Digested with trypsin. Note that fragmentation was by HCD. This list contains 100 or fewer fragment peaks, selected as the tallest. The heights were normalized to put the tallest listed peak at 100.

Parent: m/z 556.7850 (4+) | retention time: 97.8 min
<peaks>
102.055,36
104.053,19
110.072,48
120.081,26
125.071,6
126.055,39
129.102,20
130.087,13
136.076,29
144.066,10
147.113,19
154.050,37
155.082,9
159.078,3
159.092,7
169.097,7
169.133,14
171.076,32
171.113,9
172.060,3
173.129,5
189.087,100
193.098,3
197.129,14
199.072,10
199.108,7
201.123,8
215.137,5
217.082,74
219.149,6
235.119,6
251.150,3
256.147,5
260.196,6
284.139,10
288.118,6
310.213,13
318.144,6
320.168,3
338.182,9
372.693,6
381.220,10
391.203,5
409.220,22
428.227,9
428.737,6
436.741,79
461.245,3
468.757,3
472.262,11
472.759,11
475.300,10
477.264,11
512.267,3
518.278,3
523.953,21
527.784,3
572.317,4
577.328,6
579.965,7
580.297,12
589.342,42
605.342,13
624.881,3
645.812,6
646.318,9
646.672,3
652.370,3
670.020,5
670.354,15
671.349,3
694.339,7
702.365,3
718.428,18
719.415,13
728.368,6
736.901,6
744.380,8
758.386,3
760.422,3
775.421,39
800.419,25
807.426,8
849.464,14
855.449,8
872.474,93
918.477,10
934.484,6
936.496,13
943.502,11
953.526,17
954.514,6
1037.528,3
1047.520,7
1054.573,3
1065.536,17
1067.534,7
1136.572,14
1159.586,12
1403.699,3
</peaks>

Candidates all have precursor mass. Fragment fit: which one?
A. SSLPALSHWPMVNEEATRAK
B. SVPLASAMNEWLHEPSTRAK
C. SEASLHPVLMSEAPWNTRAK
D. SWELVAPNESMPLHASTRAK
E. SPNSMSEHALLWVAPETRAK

C, i.e. SEASLHPVLMSEAPWNTRAK. How many b and y ions does each candidate match? 4 for A, 2 for B, 18 for C, 2 for D and 2 for E.

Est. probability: 99%
Peak identities:
y1	147.113
y4	475.300
y5	589.342
y6	775.421
y7	872.474
y7++	436.741
y8	943.502
y8++	472.262
y10	1159.586
y10++	580.297
y11++	645.812
y12	1403.699
y12++	702.365
y14++	800.419
y18+++	670.020
b2	217.082
b3	288.118
b10	1065.536
y1-H2O	129.102
y1-NH3	130.087
y2-NH3	201.123
y5-NH3	572.317
y7-NH3	855.449
y7-NH3++	428.227
b2-H2O	199.072
b10-H2O	1047.520
a2	189.087
internal AS	159.078
internal AP	169.097
internal PV-CO	169.133
internal PV	197.129
internal HP	235.119
internal LH	251.150
internal PW-CO	256.147
internal PW	284.139
internal PVL	310.213
internal SLH	338.182
internal ASLH	409.220
imm. E	102.055
imm. M	104.053
imm. H	110.072
imm. W	159.092
y11++ isotope	646.318